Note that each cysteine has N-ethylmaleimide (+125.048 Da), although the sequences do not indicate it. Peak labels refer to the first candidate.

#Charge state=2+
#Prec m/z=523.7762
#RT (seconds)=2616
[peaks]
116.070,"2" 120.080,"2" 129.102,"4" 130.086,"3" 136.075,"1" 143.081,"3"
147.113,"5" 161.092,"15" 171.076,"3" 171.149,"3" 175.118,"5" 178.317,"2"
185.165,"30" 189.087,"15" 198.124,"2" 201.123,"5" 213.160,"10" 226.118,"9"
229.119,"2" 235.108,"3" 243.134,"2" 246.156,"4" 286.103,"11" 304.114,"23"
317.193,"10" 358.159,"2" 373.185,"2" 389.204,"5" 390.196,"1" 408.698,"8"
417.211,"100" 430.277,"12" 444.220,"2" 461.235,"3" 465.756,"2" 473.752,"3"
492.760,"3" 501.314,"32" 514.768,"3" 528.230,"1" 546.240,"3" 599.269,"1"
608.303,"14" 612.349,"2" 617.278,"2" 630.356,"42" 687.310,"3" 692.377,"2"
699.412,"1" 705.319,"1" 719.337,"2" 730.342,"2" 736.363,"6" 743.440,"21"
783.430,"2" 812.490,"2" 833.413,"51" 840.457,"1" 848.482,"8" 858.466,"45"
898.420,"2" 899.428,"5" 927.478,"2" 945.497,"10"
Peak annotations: 143.081 -> AA internal, 161.092 -> a2, 171.076 -> b2-H2O, 175.118 -> y1, 189.087 -> b2, 201.123 -> DL-CO internal, 229.119 -> DL internal, 243.134 -> LE internal, 246.156 -> y2, 286.103 -> b3-H2O, 304.114 -> b3, 317.193 -> y3, 358.159 -> DLE internal, 430.277 -> y4, 501.314 -> y5, 514.768 -> precursor-H2O^2, 528.230 -> b5-H2O, 546.240 -> b5, 599.269 -> b6-H2O, 612.349 -> y6-H2O, 617.278 -> b6, 630.356 -> y6, 743.440 -> y7, 840.457 -> y8-H2O, 858.466 -> y8, 945.497 -> y9
Possible sequences:
  TSDLEALAAR, secure
Molecular formula: C43H75N13O17 | Matched intensity: 47% | Bond coverage: 9 of 9 | Observed mass: 1045.538 Da | Residues whose order the peaks leave open: none

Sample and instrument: Species listed for the study: Yarrowia lipolytica and Rhodotorula toruloides. The sample: strain: IFO0880; material: cells; method: label-free data-dependent acquisition, Orbitrap Fusion Lumos. Proteolysis was carried out with trypsin. The technique used to fragment the peptides was HCD.